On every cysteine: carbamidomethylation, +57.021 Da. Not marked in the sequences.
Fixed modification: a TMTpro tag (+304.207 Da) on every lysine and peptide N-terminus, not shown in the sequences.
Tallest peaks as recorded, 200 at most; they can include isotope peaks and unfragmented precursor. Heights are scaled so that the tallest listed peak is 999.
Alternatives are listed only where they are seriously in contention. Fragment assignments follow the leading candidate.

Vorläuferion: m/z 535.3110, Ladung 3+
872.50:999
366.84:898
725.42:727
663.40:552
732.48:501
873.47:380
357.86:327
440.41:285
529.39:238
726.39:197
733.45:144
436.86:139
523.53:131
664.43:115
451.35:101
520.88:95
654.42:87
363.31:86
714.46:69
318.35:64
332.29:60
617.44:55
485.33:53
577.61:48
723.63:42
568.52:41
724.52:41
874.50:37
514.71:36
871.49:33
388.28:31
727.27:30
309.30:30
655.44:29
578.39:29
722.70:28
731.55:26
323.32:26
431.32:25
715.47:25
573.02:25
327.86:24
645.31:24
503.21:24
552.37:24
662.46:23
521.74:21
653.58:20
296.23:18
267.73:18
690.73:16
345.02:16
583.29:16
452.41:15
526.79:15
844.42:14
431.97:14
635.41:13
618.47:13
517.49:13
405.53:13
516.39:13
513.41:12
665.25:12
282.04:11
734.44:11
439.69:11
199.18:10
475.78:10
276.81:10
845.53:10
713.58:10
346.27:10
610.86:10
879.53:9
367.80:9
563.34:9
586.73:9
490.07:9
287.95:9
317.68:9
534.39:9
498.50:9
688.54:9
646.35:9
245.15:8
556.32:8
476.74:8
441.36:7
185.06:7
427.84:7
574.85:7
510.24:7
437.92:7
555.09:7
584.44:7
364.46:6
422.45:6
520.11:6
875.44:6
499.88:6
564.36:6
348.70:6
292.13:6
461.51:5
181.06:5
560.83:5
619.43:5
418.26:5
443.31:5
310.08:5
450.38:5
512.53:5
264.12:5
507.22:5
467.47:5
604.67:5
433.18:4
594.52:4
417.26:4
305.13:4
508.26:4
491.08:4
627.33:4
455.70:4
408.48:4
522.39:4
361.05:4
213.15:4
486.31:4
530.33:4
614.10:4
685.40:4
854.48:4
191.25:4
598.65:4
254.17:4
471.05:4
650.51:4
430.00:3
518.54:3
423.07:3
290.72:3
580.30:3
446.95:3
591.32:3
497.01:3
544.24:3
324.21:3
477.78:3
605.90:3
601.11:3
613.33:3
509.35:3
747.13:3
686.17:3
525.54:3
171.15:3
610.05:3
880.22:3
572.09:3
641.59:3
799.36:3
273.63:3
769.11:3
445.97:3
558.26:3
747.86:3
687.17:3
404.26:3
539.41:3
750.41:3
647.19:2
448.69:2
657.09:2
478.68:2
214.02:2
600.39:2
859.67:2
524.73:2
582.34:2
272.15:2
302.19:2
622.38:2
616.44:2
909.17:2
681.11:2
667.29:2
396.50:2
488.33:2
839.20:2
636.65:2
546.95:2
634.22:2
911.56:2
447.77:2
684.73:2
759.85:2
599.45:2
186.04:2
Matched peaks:
mz,ion
451.35,y1+
318.35,y3++
732.48,y4+
366.84,y4++
440.41,y5++
725.42,b3+
363.31,b3++
872.50,b4+
436.86,b4++
485.33,b5++
617.44,y3-H2O+
357.86,y4-H2O++
452.41,y1+ isotope
618.47,y3-H2O+ isotope
726.39,b3+ isotope
733.45,y4+ isotope
873.47,b4+ isotope
Leading candidate: FLCFPSPK 55% / FLCFSPPK 20%
These differ by one swap of neighbours.
Observed mass: 1602.911 Da

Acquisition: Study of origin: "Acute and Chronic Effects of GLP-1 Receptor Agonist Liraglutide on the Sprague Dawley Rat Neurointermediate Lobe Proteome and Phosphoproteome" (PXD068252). Sample species: Rattus norvegicus. Sample conditions: material: neurointermediate lobe of pituitary; strain: Sprague Dawley; fraction: 10. Proteolysis was carried out with trypsin. The fragmentation method was CID, and the measurements were made on Orbitrap Fusion Lumos. The fragment scans are low resolution (about ±0.5 m/z).